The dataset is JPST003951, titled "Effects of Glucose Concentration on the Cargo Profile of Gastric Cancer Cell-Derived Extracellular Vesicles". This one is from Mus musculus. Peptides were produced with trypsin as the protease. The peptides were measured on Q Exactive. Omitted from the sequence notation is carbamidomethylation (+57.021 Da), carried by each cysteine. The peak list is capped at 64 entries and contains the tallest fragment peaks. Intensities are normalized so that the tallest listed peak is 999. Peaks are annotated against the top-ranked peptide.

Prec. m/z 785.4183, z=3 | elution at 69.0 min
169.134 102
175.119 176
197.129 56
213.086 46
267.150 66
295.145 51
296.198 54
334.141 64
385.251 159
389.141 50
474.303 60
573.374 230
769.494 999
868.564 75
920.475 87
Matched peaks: 175.119 (y1), 474.303 (y4), 573.374 (y5), 769.494 (y7), 385.251 (y7++), 868.564 (y8), 295.145 (b2), 267.150 (a2), 169.134 (int VP-CO), 197.129 (int VP), 213.086 (int PD), 296.198 (int VPV)
Possible sequences:
1. FFGSLPDSWASGYAVPVVTVVR (90%)
PTMs: none
Theoretical neutral mass: 2353.2107 Da
Mass error: +9.5 ppm
Explained intensity: 91%
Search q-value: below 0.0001
Organism: Mus musculus
Observed mass: 2353.233 Da
Residues the ladder does not order: G3-A14, P16-V17, T19-V21